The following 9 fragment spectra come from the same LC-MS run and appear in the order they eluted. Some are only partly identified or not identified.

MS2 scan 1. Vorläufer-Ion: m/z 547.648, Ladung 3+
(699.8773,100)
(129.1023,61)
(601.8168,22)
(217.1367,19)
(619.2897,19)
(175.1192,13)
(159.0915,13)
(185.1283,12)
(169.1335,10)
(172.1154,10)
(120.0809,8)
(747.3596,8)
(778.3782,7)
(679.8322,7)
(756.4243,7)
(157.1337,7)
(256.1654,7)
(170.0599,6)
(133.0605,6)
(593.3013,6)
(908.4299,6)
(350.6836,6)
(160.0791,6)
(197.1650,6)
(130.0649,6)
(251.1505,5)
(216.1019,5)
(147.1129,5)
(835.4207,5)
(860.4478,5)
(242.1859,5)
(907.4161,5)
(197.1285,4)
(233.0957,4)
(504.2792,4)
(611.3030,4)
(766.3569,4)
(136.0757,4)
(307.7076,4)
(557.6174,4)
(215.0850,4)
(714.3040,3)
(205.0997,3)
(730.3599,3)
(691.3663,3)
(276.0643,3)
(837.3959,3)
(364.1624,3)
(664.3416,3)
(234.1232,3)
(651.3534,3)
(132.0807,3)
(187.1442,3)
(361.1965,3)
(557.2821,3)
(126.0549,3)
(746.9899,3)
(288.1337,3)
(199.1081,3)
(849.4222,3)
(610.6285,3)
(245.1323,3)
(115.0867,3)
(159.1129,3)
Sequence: KIPVPVRDFTSQPR at M+1
Certainty: very likely, 85%
Calculated mass: 1638.9206 Da
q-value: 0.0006
Stretches of unproven order: P5-P13
Peak assignments:
(699.8773,100) [y12(2+)]
(129.1023,61) [?]
(601.8168,22) [y10(2+)]
(217.1367,19) [?]
(619.2897,19) [?]
(175.1192,13) [y1]
(159.0915,13) [?]
(185.1283,12) [?]
(169.1335,10) [?]
(172.1154,10) [?]
(120.0809,8) [imm(F)]
(747.3596,8) [?]
(778.3782,7) [?]
(679.8322,7) [?]
(756.4243,7) [y13(2+)]
(157.1337,7) [?]
(256.1654,7) [?]
(170.0599,6) [?]
(133.0605,6) [?]
(593.3013,6) [y10-17(2+)]
(908.4299,6) [?]
(350.6836,6) [?]
(160.0791,6) [?]
(197.1650,6) [?]
(130.0649,6) [?]
(251.1505,5) [?]
(216.1019,5) [?]
(147.1129,5) [?]
(835.4207,5) [?]
(860.4478,5) [?]
(242.1859,5) [b2]
(907.4161,5) [?]
(197.1285,4) [?]
(233.0957,4) [?]
(504.2792,4) [?]
(611.3030,4) [?]
(766.3569,4) [?]
(136.0757,4) [?]
(307.7076,4) [?]
(557.6174,4) [?]
(215.0850,4) [?]
(714.3040,3) [?]
(205.0997,3) [?]
(730.3599,3) [?]
(691.3663,3) [y12-17(2+)]
(276.0643,3) [?]
(837.3959,3) [?]
(364.1624,3) [?]
(664.3416,3) [?]
(234.1232,3) [?]
(651.3534,3) [y11(2+)]
(132.0807,3) [?]
(187.1442,3) [?]
(361.1965,3) [?]
(557.2821,3) [?]
(126.0549,3) [?]
(746.9899,3) [?]
(288.1337,3) [?]
(199.1081,3) [?]
(849.4222,3) [?]
(610.6285,3) [?]
(245.1323,3) [?]
(115.0867,3) [?]
(159.1129,3) [?]

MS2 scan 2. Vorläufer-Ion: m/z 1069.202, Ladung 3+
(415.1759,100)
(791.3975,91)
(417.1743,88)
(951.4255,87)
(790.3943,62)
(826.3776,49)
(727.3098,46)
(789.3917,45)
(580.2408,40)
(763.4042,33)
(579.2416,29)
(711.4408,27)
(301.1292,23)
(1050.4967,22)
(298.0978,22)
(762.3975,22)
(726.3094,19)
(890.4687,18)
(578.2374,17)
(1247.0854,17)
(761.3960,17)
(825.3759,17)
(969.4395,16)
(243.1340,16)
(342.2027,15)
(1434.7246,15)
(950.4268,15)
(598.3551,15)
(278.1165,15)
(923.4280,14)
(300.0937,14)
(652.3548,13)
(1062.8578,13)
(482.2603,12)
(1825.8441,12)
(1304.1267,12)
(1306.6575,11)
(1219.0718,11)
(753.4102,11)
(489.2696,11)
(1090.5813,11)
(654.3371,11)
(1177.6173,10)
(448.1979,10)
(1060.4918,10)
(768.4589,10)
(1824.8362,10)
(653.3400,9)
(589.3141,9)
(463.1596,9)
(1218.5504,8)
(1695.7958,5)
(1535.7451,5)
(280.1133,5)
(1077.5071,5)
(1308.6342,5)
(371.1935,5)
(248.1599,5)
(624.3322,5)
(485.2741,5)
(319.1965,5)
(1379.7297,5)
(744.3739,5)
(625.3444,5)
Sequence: KVQELLGPADQTVEC(+57.02)TGAESSIHTGIYATK at M+2
Certainty: near certain, 98%
Calculated mass: 3202.5816 Da
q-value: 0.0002
Stretches of unproven order: K1-E4, P8-V13, G17-A18, S21-I22, T24-I26, T29-K30
Peak assignments:
(415.1759,100) [?]
(791.3975,91) [?]
(417.1743,88) [?]
(951.4255,87) [?]
(790.3943,62) [?]
(826.3776,49) [?]
(727.3098,46) [?]
(789.3917,45) [?]
(580.2408,40) [?]
(763.4042,33) [?]
(579.2416,29) [?]
(711.4408,27) [b6]
(301.1292,23) [?]
(1050.4967,22) [?]
(298.0978,22) [?]
(762.3975,22) [?]
(726.3094,19) [?]
(890.4687,18) [y8]
(578.2374,17) [?]
(1247.0854,17) [y24(2+)]
(761.3960,17) [?]
(825.3759,17) [?]
(969.4395,16) [?]
(243.1340,16) [?]
(342.2027,15) [?]
(1434.7246,15) [y14]
(950.4268,15) [?]
(598.3551,15) [b5]
(278.1165,15) [?]
(923.4280,14) [?]
(300.0937,14) [?]
(652.3548,13) [?]
(1062.8578,13) [prec-17(3+)]
(482.2603,12) [y4]
(1825.8441,12) [y17 13C]
(1304.1267,12) [?]
(1306.6575,11) [y12]
(1219.0718,11) [?]
(753.4102,11) [y7]
(489.2696,11) [?]
(1090.5813,11) [y10]
(654.3371,11) [?]
(1177.6173,10) [y11]
(448.1979,10) [?]
(1060.4918,10) [?]
(768.4589,10) [b7]
(1824.8362,10) [y17]
(653.3400,9) [?]
(589.3141,9) [y11(2+)]
(463.1596,9) [?]
(1218.5504,8) [?]
(1695.7958,5) [y16]
(1535.7451,5) [y15]
(280.1133,5) [?]
(1077.5071,5) [?]
(1308.6342,5) [?]
(371.1935,5) [?]
(248.1599,5) [y2]
(624.3322,5) [?]
(485.2741,5) [b4]
(319.1965,5) [y3]
(1379.7297,5) [?]
(744.3739,5) [?]
(625.3444,5) [?]

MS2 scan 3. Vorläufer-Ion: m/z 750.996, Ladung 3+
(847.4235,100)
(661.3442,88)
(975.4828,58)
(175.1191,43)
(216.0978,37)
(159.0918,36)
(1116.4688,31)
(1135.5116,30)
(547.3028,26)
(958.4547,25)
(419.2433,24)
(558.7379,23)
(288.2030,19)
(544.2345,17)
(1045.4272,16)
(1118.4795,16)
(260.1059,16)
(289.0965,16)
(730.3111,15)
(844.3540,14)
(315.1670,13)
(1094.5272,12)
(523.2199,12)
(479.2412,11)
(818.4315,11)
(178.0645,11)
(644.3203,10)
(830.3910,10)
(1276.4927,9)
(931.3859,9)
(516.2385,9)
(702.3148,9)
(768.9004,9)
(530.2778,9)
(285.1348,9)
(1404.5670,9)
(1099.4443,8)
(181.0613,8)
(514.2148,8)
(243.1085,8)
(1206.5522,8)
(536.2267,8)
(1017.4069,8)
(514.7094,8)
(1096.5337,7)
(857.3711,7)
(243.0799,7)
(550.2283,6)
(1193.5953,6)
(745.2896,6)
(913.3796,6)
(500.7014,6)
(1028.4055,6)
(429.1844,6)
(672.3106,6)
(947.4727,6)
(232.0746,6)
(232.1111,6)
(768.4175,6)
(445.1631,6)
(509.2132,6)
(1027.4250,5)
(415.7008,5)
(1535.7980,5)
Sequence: no peptide assigned

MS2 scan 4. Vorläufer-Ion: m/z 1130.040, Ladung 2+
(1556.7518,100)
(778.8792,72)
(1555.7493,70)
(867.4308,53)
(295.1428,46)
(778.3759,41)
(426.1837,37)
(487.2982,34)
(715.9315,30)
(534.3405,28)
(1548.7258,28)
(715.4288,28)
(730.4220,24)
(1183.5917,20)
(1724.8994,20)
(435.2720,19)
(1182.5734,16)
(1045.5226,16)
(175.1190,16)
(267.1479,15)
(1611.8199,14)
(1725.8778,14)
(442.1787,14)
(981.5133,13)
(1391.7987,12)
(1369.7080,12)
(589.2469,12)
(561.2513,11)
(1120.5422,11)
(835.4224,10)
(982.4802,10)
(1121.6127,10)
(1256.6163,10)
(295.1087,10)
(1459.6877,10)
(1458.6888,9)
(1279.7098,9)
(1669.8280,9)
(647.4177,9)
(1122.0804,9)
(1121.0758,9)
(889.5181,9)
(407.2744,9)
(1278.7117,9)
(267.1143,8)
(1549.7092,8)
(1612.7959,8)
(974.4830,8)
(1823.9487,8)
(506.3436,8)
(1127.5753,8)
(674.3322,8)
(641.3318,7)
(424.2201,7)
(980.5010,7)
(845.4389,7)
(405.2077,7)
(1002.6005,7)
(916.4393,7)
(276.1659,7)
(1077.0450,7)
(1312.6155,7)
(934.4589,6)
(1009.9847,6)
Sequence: FFMYLPFEHAEDKDLQAR at M+2
Certainty: near certain, 99%
Calculated mass: 2256.0674 Da
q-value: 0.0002
Stretches of unproven order: F7-E8, K13-D14, L15-A17
Peak assignments:
(1556.7518,100) [y13 13C]
(778.8792,72) [y13(2+) 13C]
(1555.7493,70) [y13]
(867.4308,53) [?]
(295.1428,46) [b2]
(778.3759,41) [y13(2+)]
(426.1837,37) [b3]
(487.2982,34) [y4]
(715.9315,30) [?]
(534.3405,28) [?]
(1548.7258,28) [?]
(715.4288,28) [?]
(730.4220,24) [y6]
(1183.5917,20) [?]
(1724.8994,20) [?]
(435.2720,19) [?]
(1182.5734,16) [y10]
(1045.5226,16) [y9]
(175.1190,16) [y1]
(267.1479,15) [a2]
(1611.8199,14) [?]
(1725.8778,14) [?]
(442.1787,14) [internal FMY]
(981.5133,13) [?]
(1391.7987,12) [?]
(1369.7080,12) [?]
(589.2469,12) [b4]
(561.2513,11) [a4]
(1120.5422,11) [prec-17(2+)]
(835.4224,10) [?]
(982.4802,10) [?]
(1121.6127,10) [?]
(1256.6163,10) [?]
(295.1087,10) [?]
(1459.6877,10) [y12 13C]
(1458.6888,9) [y12]
(1279.7098,9) [?]
(1669.8280,9) [?]
(647.4177,9) [?]
(1122.0804,9) [?]
(1121.0758,9) [?]
(889.5181,9) [?]
(407.2744,9) [?]
(1278.7117,9) [?]
(267.1143,8) [?]
(1549.7092,8) [?]
(1612.7959,8) [?]
(974.4830,8) [y8]
(1823.9487,8) [?]
(506.3436,8) [?]
(1127.5753,8) [?]
(674.3322,8) [?]
(641.3318,7) [?]
(424.2201,7) [?]
(980.5010,7) [?]
(845.4389,7) [y7]
(405.2077,7) [?]
(1002.6005,7) [?]
(916.4393,7) [y15(2+)]
(276.1659,7) [?]
(1077.0450,7) [?]
(1312.6155,7) [?]
(934.4589,6) [?]
(1009.9847,6) [?]

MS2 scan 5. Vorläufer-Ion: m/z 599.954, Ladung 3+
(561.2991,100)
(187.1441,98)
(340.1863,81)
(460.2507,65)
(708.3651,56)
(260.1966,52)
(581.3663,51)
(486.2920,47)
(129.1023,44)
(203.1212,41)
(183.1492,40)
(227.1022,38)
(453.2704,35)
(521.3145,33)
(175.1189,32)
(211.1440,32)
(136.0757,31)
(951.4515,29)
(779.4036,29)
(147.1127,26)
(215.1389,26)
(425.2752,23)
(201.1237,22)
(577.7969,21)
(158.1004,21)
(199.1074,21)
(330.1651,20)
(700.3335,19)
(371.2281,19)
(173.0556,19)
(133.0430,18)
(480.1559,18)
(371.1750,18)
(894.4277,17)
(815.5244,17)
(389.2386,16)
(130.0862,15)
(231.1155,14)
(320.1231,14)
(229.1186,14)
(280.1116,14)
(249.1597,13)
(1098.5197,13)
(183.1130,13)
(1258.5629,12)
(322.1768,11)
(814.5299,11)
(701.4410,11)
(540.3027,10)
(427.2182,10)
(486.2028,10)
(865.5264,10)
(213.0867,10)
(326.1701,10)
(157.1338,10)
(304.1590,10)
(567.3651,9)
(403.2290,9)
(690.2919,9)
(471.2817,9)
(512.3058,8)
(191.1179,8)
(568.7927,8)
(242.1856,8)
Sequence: TIDPIC(+57.02)FGDAFTGVER
Certainty: near certain, 99%
Calculated mass: 1796.8403 Da
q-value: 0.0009
Stretches of unproven order: T1-I2
Peak assignments:
(561.2991,100) [y5]
(187.1441,98) [a2]
(340.1863,81) [?]
(460.2507,65) [y4]
(708.3651,56) [y6]
(260.1966,52) [?]
(581.3663,51) [?]
(486.2920,47) [?]
(129.1023,44) [?]
(203.1212,41) [?]
(183.1492,40) [?]
(227.1022,38) [?]
(453.2704,35) [?]
(521.3145,33) [?]
(175.1189,32) [y1]
(211.1440,32) [?]
(136.0757,31) [?]
(951.4515,29) [y9]
(779.4036,29) [y7]
(147.1127,26) [?]
(215.1389,26) [b2]
(425.2752,23) [?]
(201.1237,22) [?]
(577.7969,21) [?]
(158.1004,21) [?]
(199.1074,21) [?]
(330.1651,20) [b3]
(700.3335,19) [b6]
(371.2281,19) [?]
(173.0556,19) [?]
(133.0430,18) [imm(C(cam))]
(480.1559,18) [internal C(+57.02)FGD]
(371.1750,18) [internal PIC(+57.02)]
(894.4277,17) [y8]
(815.5244,17) [?]
(389.2386,16) [?]
(130.0862,15) [?]
(231.1155,14) [?]
(320.1231,14) [internal FGD]
(229.1186,14) [?]
(280.1116,14) [?]
(249.1597,13) [?]
(1098.5197,13) [y10]
(183.1130,13) [?]
(1258.5629,12) [?]
(322.1768,11) [?]
(814.5299,11) [?]
(701.4410,11) [?]
(540.3027,10) [b5]
(427.2182,10) [b4]
(486.2028,10) [internal DPIC(+57.02)]
(865.5264,10) [?]
(213.0867,10) [?]
(326.1701,10) [internal IDP]
(157.1338,10) [?]
(304.1590,10) [y2]
(567.3651,9) [?]
(403.2290,9) [y3]
(690.2919,9) [internal PIC(+57.02)FGD]
(471.2817,9) [?]
(512.3058,8) [a5]
(191.1179,8) [?]
(568.7927,8) [?]
(242.1856,8) [?]

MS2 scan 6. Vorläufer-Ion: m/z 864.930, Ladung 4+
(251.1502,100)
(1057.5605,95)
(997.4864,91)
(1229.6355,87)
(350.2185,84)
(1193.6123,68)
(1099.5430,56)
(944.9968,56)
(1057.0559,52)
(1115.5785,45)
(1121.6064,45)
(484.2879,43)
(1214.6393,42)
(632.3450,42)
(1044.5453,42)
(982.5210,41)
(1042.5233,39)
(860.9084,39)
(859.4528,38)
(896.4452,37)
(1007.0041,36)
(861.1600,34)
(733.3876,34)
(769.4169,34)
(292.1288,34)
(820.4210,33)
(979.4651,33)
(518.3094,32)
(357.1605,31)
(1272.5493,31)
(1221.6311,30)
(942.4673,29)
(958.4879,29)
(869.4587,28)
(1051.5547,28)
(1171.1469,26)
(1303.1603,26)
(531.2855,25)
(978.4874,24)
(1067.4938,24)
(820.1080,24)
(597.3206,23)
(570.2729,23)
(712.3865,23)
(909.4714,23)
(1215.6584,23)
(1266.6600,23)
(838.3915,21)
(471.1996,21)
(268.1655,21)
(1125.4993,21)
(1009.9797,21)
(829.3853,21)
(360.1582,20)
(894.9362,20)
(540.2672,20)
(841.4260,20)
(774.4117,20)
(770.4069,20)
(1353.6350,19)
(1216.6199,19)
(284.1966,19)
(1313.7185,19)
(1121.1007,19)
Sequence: AITEGSYQFPMQNVAFDNKVVAGQFLDHISK at M+2
Certainty: toss-up, 60%
Other candidates: AITEGSYQ(+0.98)FPMQNVAFDNKVVAGQFLDHISK at M+1 (long shot, 25%)
Deamidation and a 13C precursor both add about 1 Da.
Peak assignments for the first candidate:
(251.1502,100) [?]
(1057.5605,95) [?]
(997.4864,91) [?]
(1229.6355,87) [y22(2+)]
(350.2185,84) [?]
(1193.6123,68) [?]
(1099.5430,56) [?]
(944.9968,56) [y17(2+)]
(1057.0559,52) [?]
(1115.5785,45) [y10]
(1121.6064,45) [?]
(484.2879,43) [y4]
(1214.6393,42) [y11]
(632.3450,42) [?]
(1044.5453,42) [y9]
(982.5210,41) [?]
(1042.5233,39) [?]
(860.9084,39) [?]
(859.4528,38) [y7]
(896.4452,37) [?]
(1007.0041,36) [?]
(861.1600,34) [?]
(733.3876,34) [?]
(769.4169,34) [y14-18(2+)]
(292.1288,34) [?]
(820.4210,33) [?]
(979.4651,33) [b9-18]
(518.3094,32) [?]
(357.1605,31) [internal PMQ]
(1272.5493,31) [?]
(1221.6311,30) [?]
(942.4673,29) [?]
(958.4879,29) [?]
(869.4587,28) [?]
(1051.5547,28) [y19(2+)]
(1171.1469,26) [?]
(1303.1603,26) [y23(2+)]
(531.2855,25) [?]
(978.4874,24) [?]
(1067.4938,24) [?]
(820.1080,24) [?]
(597.3206,23) [?]
(570.2729,23) [internal PMQNV]
(712.3865,23) [y6]
(909.4714,23) [y16(2+)]
(1215.6584,23) [?]
(1266.6600,23) [?]
(838.3915,21) [?]
(471.1996,21) [internal PMQN]
(268.1655,21) [b3-18]
(1125.4993,21) [?]
(1009.9797,21) [?]
(829.3853,21) [?]
(360.1582,20) [?]
(894.9362,20) [?]
(540.2672,20) [?]
(841.4260,20) [?]
(774.4117,20) [?]
(770.4069,20) [?]
(1353.6350,19) [b12]
(1216.6199,19) [?]
(284.1966,19) [?]
(1313.7185,19) [y12]
(1121.1007,19) [?]

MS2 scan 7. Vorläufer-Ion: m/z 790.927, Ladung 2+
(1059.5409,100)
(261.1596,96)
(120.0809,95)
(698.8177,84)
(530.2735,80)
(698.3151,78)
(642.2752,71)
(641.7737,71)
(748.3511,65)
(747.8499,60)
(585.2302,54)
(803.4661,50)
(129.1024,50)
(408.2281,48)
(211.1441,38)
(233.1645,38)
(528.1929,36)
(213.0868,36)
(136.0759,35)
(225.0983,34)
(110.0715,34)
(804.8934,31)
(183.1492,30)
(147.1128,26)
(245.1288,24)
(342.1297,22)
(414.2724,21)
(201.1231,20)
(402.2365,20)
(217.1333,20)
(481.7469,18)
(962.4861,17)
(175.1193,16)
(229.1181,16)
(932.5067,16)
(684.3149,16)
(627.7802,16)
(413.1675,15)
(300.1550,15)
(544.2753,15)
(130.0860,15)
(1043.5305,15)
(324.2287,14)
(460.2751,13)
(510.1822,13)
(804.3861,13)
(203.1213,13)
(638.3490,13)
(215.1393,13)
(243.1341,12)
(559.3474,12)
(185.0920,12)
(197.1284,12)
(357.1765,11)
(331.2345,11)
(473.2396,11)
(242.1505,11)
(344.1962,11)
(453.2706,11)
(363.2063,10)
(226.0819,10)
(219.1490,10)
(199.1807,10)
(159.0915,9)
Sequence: LFFLPPAAQFC(+57.02)LR at M+1
Certainty: likely, 75%
Peak assignments:
(1059.5409,100) [y9]
(261.1596,96) [b2]
(120.0809,95) [imm(F)]
(698.8177,84) [?]
(530.2735,80) [y9(2+)]
(698.3151,78) [?]
(642.2752,71) [?]
(641.7737,71) [?]
(748.3511,65) [?]
(747.8499,60) [?]
(585.2302,54) [?]
(803.4661,50) [?]
(129.1024,50) [?]
(408.2281,48) [b3]
(211.1441,38) [?]
(233.1645,38) [a2]
(528.1929,36) [?]
(213.0868,36) [?]
(136.0759,35) [?]
(225.0983,34) [?]
(110.0715,34) [?]
(804.8934,31) [?]
(183.1492,30) [?]
(147.1128,26) [?]
(245.1288,24) [?]
(342.1297,22) [?]
(414.2724,21) [?]
(201.1231,20) [?]
(402.2365,20) [?]
(217.1333,20) [?]
(481.7469,18) [y8(2+)]
(962.4861,17) [y8]
(175.1193,16) [y1]
(229.1181,16) [?]
(932.5067,16) [?]
(684.3149,16) [?]
(627.7802,16) [?]
(413.1675,15) [?]
(300.1550,15) [?]
(544.2753,15) [?]
(130.0860,15) [?]
(1043.5305,15) [?]
(324.2287,14) [?]
(460.2751,13) [?]
(510.1822,13) [?]
(804.3861,13) [?]
(203.1213,13) [?]
(638.3490,13) [?]
(215.1393,13) [?]
(243.1341,12) [?]
(559.3474,12) [?]
(185.0920,12) [?]
(197.1284,12) [?]
(357.1765,11) [?]
(331.2345,11) [?]
(473.2396,11) [?]
(242.1505,11) [?]
(344.1962,11) [?]
(453.2706,11) [?]
(363.2063,10) [?]
(226.0819,10) [?]
(219.1490,10) [?]
(199.1807,10) [?]
(159.0915,9) [?]

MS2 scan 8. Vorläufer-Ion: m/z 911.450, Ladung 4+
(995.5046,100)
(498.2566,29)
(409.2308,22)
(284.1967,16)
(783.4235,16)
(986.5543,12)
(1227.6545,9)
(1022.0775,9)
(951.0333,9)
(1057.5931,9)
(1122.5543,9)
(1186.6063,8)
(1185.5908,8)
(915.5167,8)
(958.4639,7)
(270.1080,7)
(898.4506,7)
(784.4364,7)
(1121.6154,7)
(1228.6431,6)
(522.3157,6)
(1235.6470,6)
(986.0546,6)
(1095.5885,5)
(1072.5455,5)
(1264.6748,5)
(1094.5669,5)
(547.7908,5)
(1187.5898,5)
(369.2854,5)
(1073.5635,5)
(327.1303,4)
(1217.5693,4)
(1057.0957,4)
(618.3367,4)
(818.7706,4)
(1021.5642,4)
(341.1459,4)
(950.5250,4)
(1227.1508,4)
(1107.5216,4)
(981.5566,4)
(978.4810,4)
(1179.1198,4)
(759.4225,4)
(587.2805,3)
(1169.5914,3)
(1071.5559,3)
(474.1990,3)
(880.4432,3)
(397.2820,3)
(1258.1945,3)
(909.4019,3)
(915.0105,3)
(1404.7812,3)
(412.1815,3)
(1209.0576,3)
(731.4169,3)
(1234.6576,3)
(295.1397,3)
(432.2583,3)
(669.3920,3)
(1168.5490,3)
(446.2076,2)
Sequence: LGIIYNDQLADSMNHWVNEYGLVPDNFLPHR at M+2
Certainty: very likely, 85%
Calculated mass: 3639.7569 Da
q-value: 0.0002
Stretches of unproven order: L1-I3, Y5-H15, W16-E19, P29-R31
Peak assignments:
(995.5046,100) [y8]
(498.2566,29) [y8(2+)]
(409.2308,22) [y3]
(284.1967,16) [b3]
(783.4235,16) [y6]
(986.5543,12) [?]
(1227.6545,9) [?]
(1022.0775,9) [?]
(951.0333,9) [?]
(1057.5931,9) [?]
(1122.5543,9) [?]
(1186.6063,8) [?]
(1185.5908,8) [?]
(915.5167,8) [?]
(958.4639,7) [?]
(270.1080,7) [?]
(898.4506,7) [y7]
(784.4364,7) [?]
(1121.6154,7) [?]
(1228.6431,6) [?]
(522.3157,6) [y4]
(1235.6470,6) [?]
(986.0546,6) [?]
(1095.5885,5) [?]
(1072.5455,5) [?]
(1264.6748,5) [y11]
(1094.5669,5) [y9]
(547.7908,5) [y9(2+)]
(1187.5898,5) [?]
(369.2854,5) [a4]
(1073.5635,5) [?]
(327.1303,4) [internal PDN]
(1217.5693,4) [b21(2+)]
(1057.0957,4) [?]
(618.3367,4) [?]
(818.7706,4) [?]
(1021.5642,4) [?]
(341.1459,4) [?]
(950.5250,4) [?]
(1227.1508,4) [?]
(1107.5216,4) [b19(2+)]
(981.5566,4) [?]
(978.4810,4) [y16(2+)]
(1179.1198,4) [?]
(759.4225,4) [?]
(587.2805,3) [internal PDNFL]
(1169.5914,3) [?]
(1071.5559,3) [?]
(474.1990,3) [internal PDNF]
(880.4432,3) [y7-18]
(397.2820,3) [b4]
(1258.1945,3) [?]
(909.4019,3) [?]
(915.0105,3) [?]
(1404.7812,3) [?]
(412.1815,3) [?]
(1209.0576,3) [b21-17(2+)]
(731.4169,3) [?]
(1234.6576,3) [?]
(295.1397,3) [?]
(432.2583,3) [?]
(669.3920,3) [y5]
(1168.5490,3) [?]
(446.2076,2) [?]

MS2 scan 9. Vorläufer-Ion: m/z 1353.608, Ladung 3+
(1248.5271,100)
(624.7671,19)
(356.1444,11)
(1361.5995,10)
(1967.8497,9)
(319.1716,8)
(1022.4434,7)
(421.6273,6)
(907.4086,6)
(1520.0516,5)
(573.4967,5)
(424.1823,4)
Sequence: FNPIYQLLYFDC(+57.02)LEC(+57.02)LPEESYIPEDQC(+57.02)QATGSR at M+3
Certainty: long shot, 30%
Other candidates: FN(+0.98)PIYQLLYFDC(+57.02)LEC(+57.02)LPEESYIPEDQC(+57.02)QATGSR at M+2 (long shot, 25%); FNPIYQ(+0.98)LLYFDC(+57.02)LEC(+57.02)LPEESYIPEDQC(+57.02)QATGSR at M+2 (long shot, 5%)
Deamidation and a 13C precursor both add about 1 Da.
Peak assignments for the first candidate:
(1248.5271,100) [y11]
(624.7671,19) [y11(2+)]
(356.1444,11) [internal PEE]
(1361.5995,10) [y12]
(1967.8497,9) [?]
(319.1716,8) [y3]
(1022.4434,7) [y9]
(421.6273,6) [?]
(907.4086,6) [y8]
(1520.0516,5) [?]
(573.4967,5) [?]
(424.1823,4) [?]

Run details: The origin of the sample is Nematostella vectensis. Eggs dejellied with cysteine; lysis in 8 M urea/ammonium bicarbonate, DTT/iodoacetamide, trypsin digestion, C18 StageTip desalting; nanoUHPLC 180-min gradient on 50 cm PepMap C18, Q Exactive Plus, data-dependent top-15 HCD. Protease for the digest: trypsin. Peptide fragmentation: HCD.